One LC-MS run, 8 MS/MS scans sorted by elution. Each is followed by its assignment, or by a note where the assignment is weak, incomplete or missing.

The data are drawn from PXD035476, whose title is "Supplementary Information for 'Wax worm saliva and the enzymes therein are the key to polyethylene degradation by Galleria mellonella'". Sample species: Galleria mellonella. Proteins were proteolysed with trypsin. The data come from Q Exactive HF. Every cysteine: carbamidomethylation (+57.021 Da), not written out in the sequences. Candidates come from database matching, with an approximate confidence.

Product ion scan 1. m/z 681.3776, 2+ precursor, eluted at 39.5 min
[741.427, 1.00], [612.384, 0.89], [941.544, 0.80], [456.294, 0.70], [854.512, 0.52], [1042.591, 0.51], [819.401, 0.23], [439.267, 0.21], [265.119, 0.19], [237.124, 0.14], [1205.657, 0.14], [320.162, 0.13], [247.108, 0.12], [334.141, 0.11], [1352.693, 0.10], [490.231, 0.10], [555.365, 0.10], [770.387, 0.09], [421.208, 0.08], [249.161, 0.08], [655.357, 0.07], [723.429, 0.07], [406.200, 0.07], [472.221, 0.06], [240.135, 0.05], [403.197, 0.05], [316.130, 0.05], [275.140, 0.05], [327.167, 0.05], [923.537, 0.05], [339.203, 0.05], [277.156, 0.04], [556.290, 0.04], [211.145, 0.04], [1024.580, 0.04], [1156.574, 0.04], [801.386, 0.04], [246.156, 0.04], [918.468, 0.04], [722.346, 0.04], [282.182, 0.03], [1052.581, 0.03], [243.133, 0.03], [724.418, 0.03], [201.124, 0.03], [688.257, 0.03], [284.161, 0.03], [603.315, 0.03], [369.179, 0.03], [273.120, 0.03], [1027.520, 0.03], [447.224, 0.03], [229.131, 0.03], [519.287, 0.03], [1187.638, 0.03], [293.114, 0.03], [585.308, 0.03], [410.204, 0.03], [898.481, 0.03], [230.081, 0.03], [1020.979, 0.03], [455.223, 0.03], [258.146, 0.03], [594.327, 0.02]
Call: GVYTSIEGVPLAR
P(correct): 0.99
Mods: none
Precursor mass error: +4.1 ppm
Bond coverage: 10 of 12
Protein's organism: Galleria mellonella
Ion assignments: y(2) at 246.156, y(4) at 456.294, y(5) at 555.365, y(6) at 612.384, y(7) at 741.427, y(8) at 854.512, y(9) at 941.544, y(10) at 1042.591, y(11) at 1205.657, b(3) at 320.162, b(4) at 421.208, b(12) at 1187.638, y(2)-17 at 229.131, y(4)-17 at 439.267, y(9)-18 at 923.537, y(10)-18 at 1024.580, y(11)-18^2 at 594.327, b(4)-18 at 403.197, b(5)-18 at 490.231, b(6)-18 at 603.315, int. SI at 201.124, int. PL at 211.145, int. YT-28 at 237.124, int. IE at 243.133, int. YT-18 at 247.108, int. YT at 265.119, int. PLA at 282.182

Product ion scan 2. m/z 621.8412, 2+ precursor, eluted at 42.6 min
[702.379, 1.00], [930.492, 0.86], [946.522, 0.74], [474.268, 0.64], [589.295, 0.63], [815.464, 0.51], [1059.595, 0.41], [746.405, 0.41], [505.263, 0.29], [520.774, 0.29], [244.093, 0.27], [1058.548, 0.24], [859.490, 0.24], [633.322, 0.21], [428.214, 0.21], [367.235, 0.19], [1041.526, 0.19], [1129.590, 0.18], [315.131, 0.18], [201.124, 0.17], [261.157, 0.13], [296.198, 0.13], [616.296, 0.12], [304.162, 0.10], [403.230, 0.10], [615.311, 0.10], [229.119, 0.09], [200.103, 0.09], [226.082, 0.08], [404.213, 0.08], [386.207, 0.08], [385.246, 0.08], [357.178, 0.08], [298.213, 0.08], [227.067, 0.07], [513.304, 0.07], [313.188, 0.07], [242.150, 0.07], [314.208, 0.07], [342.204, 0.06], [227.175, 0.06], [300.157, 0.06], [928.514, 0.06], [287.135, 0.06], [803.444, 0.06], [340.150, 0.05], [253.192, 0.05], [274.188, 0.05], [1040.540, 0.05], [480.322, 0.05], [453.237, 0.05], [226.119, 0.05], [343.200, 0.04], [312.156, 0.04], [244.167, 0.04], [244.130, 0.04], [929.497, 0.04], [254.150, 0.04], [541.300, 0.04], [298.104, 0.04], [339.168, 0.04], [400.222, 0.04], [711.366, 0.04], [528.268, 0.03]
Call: LAQDILDAVER
P(correct): 0.99
Mods: none
Precursor mass error: +5.1 ppm
Bond coverage: 9 of 10
Protein's organism: Galleria mellonella
Ion assignments: y(2) at 304.162, y(3) at 403.230, y(4) at 474.268, y(5) at 589.295, y(6) at 702.379, y(7) at 815.464, y(8) at 930.492, y(9) at 1058.548, y(10) at 1129.590, b(3) at 313.188, b(4) at 428.214, b(5) at 541.300, y(2)-17 at 287.135, y(3)-17 at 386.207, y(9)-18 at 1040.540, y(9)-17 at 1041.526, y(9)-18^2 at 520.774, a(4) at 400.222, a(5) at 513.304, int. AQ at 200.103, int. DI-28 at 201.124, int. IL at 227.175, int. DI at 229.119, int. QD at 244.093, int. LDA at 300.157, int. AQD at 315.131, int. DIL at 342.204, int. QDI at 357.178

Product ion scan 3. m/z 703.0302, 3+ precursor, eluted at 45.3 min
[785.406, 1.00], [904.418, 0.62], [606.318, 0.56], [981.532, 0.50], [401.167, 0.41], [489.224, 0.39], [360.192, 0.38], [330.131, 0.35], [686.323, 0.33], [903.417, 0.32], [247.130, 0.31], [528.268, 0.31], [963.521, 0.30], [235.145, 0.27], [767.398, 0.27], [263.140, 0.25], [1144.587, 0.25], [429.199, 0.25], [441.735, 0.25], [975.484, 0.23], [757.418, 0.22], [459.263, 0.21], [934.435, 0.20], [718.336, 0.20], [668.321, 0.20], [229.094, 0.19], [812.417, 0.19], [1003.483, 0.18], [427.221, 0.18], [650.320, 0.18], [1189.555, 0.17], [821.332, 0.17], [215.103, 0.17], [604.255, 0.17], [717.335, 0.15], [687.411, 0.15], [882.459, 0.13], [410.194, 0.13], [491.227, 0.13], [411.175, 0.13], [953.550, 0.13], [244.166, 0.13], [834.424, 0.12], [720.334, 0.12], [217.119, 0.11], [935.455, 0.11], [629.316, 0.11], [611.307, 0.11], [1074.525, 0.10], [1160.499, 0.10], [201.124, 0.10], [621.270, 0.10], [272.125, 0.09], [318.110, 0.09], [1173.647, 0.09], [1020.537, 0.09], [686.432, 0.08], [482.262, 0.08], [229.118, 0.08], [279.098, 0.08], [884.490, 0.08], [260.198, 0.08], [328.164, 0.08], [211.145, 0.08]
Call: M[Oxidation]HHVADNIPIPTLDYLNK
P(correct): 0.60
Ion assignments: y(8) at 963.521, y(8)^2 at 482.262, y(10) at 1173.647, b(7) at 821.332, b(7)^2 at 411.175, b(8) at 934.435, y(14)-17^2 at 785.406, b(5)-64 at 528.268
Apparently also in the isolation window: DVDAVWLDGPCR [z=2] - b(2) at 215.103, b(3) at 330.131, b(4) at 401.167, y(4) at 489.224, y(5) at 604.255, y(6) at 717.335, y(7) at 903.417

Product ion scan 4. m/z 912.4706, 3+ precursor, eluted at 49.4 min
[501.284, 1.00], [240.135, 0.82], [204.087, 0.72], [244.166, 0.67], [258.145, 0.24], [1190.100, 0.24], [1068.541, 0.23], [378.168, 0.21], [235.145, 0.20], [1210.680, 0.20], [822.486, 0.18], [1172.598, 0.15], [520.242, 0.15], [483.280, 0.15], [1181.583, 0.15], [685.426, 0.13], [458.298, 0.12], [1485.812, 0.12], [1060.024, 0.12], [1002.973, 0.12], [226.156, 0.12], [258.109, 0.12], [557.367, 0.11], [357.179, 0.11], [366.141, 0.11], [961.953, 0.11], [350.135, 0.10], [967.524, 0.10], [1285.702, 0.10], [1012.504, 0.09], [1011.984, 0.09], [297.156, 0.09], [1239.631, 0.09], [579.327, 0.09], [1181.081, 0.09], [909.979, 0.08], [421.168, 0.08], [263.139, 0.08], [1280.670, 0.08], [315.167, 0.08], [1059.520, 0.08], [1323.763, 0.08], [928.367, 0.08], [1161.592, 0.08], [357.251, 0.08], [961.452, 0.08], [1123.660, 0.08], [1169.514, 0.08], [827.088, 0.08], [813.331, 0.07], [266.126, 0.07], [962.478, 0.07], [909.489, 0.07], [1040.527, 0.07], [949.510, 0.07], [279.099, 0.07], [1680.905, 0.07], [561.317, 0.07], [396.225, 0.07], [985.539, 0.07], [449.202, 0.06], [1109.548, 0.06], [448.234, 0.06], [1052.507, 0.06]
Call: GTVVGWGFNHNDQLSSTLHQVTLPK
P(correct): 0.99
Mods: none
Precursor mass error: +2.7 ppm
Bond coverage: 14 of 24
Protein's organism: Galleria mellonella
Ion assignments: y(2) at 244.166, y(3) at 357.251, y(4) at 458.298, y(5) at 557.367, y(6) at 685.426, y(7) at 822.486, y(10) at 1123.660, y(11) at 1210.680, y(12) at 1323.763, y(15) at 1680.905, y(16)^2 at 909.489, y(19)^2 at 1068.541, y(20)^2 at 1161.592, y(22)^2 at 1239.631, b(3) at 258.145, y(2)-18 at 226.156, b(3)-18 at 240.135, b(5)-18 at 396.225, b(22)-18^2 at 1181.081, int. HQ at 266.126, int. DQL at 357.179, b(22)-18^2+i at 1181.583

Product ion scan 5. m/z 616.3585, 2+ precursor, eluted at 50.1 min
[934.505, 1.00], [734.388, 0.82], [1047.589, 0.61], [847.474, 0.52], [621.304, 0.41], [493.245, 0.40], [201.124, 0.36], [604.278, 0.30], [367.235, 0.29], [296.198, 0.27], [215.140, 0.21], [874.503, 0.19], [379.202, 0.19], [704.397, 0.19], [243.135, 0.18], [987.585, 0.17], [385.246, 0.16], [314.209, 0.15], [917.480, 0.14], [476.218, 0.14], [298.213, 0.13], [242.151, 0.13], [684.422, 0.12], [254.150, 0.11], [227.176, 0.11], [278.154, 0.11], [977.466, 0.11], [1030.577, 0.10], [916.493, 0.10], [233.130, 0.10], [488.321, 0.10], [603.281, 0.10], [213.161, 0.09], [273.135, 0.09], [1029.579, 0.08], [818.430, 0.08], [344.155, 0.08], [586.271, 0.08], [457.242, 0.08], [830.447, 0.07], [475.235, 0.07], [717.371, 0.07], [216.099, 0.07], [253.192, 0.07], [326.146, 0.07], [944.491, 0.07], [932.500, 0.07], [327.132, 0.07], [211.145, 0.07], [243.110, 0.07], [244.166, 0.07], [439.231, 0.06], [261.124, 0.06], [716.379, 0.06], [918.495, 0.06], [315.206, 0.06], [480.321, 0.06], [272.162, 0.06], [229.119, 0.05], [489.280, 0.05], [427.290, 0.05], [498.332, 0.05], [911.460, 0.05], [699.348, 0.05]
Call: AILSLLQNTMK
P(correct): 0.99
Mods: none
Precursor mass error: +1.5 ppm
Bond coverage: 8 of 10
Protein's organism: Galleria mellonella
Ion assignments: y(2) at 278.154, y(3) at 379.202, y(4) at 493.245, y(5) at 621.304, y(6) at 734.388, y(7) at 847.474, y(8) at 934.505, y(9) at 1047.589, b(3) at 298.213, b(4) at 385.246, b(5) at 498.332, y(2)-17 at 261.124, y(4)-18 at 475.235, y(4)-17 at 476.218, y(5)-17 at 604.278, y(6)-18 at 716.379, y(7)-17 at 830.447, y(8)-18 at 916.493, y(8)-17 at 917.480, y(9)-18 at 1029.579, b(4)-18 at 367.235, b(5)-18 at 480.321, int. LS at 201.124, int. NT at 216.099, int. IL at 227.176, int. LQ at 242.151, int. QN at 243.110, int. ILS-18 at 296.198, int. ILS at 314.209, int. QNT-18 at 326.146, int. QNT at 344.155, int. ILSL at 427.290, int. LQNT at 457.242, y(9)-18+i at 1030.577

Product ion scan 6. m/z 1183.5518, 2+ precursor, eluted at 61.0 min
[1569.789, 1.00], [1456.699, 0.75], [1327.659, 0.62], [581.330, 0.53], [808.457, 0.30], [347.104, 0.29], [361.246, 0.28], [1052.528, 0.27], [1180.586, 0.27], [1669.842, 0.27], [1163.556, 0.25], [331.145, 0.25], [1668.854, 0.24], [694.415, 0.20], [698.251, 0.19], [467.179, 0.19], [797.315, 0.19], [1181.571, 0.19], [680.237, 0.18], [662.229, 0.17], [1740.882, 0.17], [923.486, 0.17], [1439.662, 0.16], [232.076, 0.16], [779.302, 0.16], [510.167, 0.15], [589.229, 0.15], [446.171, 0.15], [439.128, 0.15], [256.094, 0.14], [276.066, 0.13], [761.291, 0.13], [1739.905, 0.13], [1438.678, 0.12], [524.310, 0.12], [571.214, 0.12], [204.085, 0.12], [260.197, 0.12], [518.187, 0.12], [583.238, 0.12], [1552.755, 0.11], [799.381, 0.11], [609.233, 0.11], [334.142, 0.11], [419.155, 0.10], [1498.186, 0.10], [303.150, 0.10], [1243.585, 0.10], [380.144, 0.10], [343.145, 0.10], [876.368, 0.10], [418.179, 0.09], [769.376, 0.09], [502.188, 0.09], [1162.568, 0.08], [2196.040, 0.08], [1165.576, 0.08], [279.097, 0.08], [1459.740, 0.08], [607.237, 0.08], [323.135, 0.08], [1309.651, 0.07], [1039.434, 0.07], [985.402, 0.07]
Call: STYDCAVLEFQEDNLGYTLK
P(correct): 0.99
Mods: only the fixed ones
Precursor mass error: +4.5 ppm
Bond coverage: 15 of 19
Protein's organism: Galleria mellonella
Ion assignments: y(2) at 260.197, y(3) at 361.246, y(4) at 524.310, y(5) at 581.330, y(6) at 694.415, y(7) at 808.457, y(8) at 923.486, y(9) at 1052.528, y(10) at 1180.586, y(11) at 1327.659, y(12) at 1456.699, y(13) at 1569.789, y(14) at 1668.854, y(15) at 1739.905, b(4) at 467.179, b(6) at 698.251, b(7) at 797.315, b(9) at 1039.434, y(10)-18 at 1162.568, y(10)-17 at 1163.556, y(11)-18 at 1309.651, y(12)-18 at 1438.678, y(12)-17 at 1439.662, y(13)-17 at 1552.755, b(3)-18 at 334.142, b(6)-18 at 680.237, b(7)-18 at 779.302, int. CA at 232.076, int. DC at 276.066, int. YD at 279.097, int. CAV at 331.145, int. DCA at 347.104, int. TYD at 380.144, int. YDC at 439.128, int. DCAV at 446.171, int. YDCA at 510.167

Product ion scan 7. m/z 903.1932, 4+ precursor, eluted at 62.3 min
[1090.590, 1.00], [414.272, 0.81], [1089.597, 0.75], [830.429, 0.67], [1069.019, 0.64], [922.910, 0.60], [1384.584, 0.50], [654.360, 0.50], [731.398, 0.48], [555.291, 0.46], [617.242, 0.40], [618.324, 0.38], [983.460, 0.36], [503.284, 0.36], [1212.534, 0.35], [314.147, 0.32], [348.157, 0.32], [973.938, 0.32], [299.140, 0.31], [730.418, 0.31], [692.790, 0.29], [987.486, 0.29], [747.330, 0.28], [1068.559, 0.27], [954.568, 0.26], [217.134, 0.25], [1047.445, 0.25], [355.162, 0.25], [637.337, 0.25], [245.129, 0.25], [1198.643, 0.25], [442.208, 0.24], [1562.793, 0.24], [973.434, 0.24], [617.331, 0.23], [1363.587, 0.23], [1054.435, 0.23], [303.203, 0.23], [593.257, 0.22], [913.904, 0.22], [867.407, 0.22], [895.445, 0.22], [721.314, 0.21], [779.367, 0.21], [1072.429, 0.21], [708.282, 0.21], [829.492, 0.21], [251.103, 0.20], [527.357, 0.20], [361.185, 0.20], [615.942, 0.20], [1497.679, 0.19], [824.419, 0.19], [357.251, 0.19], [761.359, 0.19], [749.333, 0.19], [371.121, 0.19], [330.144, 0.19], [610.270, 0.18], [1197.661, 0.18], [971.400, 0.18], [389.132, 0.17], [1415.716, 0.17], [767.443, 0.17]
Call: NAQQLVLDYSDNIYYYGEDKQPYVINAEGVK
P(correct): 0.90
Mods: none
Precursor mass error: +3.5 ppm
Bond coverage: 10 of 30
Ion assignments: y(3) at 303.203, y(5) at 503.284, y(6) at 617.331, y(7) at 730.418, y(10) at 1089.597, b(3) at 314.147, b(4) at 442.208, b(5) at 555.291, b(6) at 654.360, b(7) at 767.443, b(6)-17 at 637.337

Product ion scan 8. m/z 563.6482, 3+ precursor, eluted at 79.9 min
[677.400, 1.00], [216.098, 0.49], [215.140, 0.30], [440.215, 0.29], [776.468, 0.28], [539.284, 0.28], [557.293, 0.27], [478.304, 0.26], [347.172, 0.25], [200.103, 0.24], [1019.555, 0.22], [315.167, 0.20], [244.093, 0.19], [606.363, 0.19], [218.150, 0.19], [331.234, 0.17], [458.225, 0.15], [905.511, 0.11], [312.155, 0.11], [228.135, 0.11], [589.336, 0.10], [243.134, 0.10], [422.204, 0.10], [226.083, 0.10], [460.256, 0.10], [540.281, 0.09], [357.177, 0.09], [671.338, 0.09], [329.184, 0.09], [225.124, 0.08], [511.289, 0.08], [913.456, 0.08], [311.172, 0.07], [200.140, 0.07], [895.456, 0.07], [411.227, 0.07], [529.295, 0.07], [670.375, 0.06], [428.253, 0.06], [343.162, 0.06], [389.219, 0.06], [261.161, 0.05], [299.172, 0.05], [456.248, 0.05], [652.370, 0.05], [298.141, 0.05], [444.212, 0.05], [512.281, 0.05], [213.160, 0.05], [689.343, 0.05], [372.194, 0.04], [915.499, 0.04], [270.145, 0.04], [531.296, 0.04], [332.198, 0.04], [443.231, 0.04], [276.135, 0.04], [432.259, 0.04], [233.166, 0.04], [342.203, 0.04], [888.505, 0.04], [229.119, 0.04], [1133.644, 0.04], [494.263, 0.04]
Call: EISQVINEVAQFLAK
P(correct): 0.99
Mods: none
Precursor mass error: +4.9 ppm
Bond coverage: 11 of 14
Protein's organism: Galleria mellonella
Ion assignments: y(2) at 218.150, y(3) at 331.234, y(4) at 478.304, y(5) at 606.363, y(6) at 677.400, y(7) at 776.468, y(8) at 905.511, y(9) at 1019.555, b(2) at 243.134, b(4) at 458.225, b(5) at 557.293, b(6) at 670.375, b(8) at 913.456, y(2)-18 at 200.140, y(5)-17 at 589.336, b(2)-18 at 225.124, b(3)-18 at 312.155, b(4)-18 at 440.215, b(5)-18 at 539.284, b(6)-18 at 652.370, b(8)-18 at 895.456, a(2) at 215.140, int. AQ at 200.103, int. VI at 213.160, int. SQ at 216.098, int. NE-18 at 226.083, int. QV at 228.135, int. EV at 229.119, int. FL-28 at 233.166, int. NE at 244.093, int. FL at 261.161, int. QF at 276.135, int. VAQ at 299.172, int. ISQ-18 at 311.172, int. SQV at 315.167, int. ISQ at 329.184, int. FLA at 332.198, int. NEV at 343.162, int. AQF at 347.172, int. INE at 357.177, int. QFL at 389.219, int. ISQV at 428.253, int. VINE at 456.248, int. AQFL at 460.256